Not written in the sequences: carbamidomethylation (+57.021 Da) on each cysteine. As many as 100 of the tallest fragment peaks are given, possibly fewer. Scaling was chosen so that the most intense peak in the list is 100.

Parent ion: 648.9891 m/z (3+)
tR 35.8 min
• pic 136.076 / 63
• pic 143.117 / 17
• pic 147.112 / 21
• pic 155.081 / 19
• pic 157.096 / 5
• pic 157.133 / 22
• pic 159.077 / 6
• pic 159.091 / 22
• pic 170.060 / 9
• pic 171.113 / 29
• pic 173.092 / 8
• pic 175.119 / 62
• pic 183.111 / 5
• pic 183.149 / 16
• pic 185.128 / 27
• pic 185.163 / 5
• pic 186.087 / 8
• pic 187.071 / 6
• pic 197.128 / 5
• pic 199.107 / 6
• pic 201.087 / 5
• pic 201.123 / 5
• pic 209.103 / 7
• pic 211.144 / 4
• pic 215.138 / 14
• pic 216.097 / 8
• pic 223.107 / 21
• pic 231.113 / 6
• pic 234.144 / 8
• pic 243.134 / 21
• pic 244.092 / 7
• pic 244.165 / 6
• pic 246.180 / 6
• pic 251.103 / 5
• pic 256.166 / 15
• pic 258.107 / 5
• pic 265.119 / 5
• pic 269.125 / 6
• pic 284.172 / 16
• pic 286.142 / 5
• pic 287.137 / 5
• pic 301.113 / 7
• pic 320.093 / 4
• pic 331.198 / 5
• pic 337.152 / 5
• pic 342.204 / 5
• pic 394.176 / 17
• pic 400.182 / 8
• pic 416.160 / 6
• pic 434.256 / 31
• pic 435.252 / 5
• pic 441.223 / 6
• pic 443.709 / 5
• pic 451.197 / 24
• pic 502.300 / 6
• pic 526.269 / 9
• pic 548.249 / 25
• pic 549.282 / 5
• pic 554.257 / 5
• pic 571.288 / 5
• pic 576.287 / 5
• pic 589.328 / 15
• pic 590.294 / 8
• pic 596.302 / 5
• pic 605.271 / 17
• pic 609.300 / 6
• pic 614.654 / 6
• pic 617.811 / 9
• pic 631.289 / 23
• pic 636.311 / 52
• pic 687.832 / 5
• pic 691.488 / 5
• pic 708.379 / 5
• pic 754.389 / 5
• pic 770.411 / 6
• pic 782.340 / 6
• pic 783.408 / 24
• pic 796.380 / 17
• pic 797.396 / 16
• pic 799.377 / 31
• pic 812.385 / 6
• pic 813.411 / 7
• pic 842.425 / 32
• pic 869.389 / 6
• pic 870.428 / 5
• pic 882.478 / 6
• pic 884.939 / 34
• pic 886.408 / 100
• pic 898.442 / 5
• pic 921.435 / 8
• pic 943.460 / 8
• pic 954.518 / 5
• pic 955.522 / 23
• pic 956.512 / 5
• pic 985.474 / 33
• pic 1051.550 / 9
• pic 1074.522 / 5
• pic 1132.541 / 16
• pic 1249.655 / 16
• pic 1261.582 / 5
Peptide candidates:
#1 [Carbamyl]-KNEGVIEFVSYSDMKR | 99%
Mods: carbamylation on the N-terminus
Monoisotopic mass: 1943.9411 Da
Mass error: +2.2 ppm
Matched intensity: 39%
Bond coverage: 10 of 15
Observed mass: 1943.945 Da
Order not fixed by the main ion series: K1-V5, M14-K15
Peak annotations: 886.408 is y7; 136.076 is imm(Y); 175.119 is y1; 636.311 is y5; 985.474 is y8; 434.256 is y3; 799.377 is y6; 631.289 is y10^2; 796.380 is b7-NH3; 1132.541 is y9; 400.182 is internal NEGV; 943.460 is b8-NH3; 813.411 is b7; 301.113 is internal NEG; 869.389 is y7-NH3; 269.125 is b2-NH3; 782.340 is y6-NH3; 286.142 is b5^2; 1261.582 is y10; 443.709 is y7^2; 571.288 is b5; 554.257 is b5-NH3; 342.204 is internal VIE; 687.832 is y11^2; 549.282 is y4

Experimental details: organism=Homo sapiens. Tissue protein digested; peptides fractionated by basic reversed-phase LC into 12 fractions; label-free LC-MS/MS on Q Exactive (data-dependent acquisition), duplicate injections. Sample conditions: material: lung tissue; clinical group: lung squamous cell carcinoma tumor; method: label-free LC-MS/MS, Q Exactive, basic reversed-phase fractionation; fraction: bRPLC fraction 06. Cleaved with trypsin. The fragments were produced by HCD.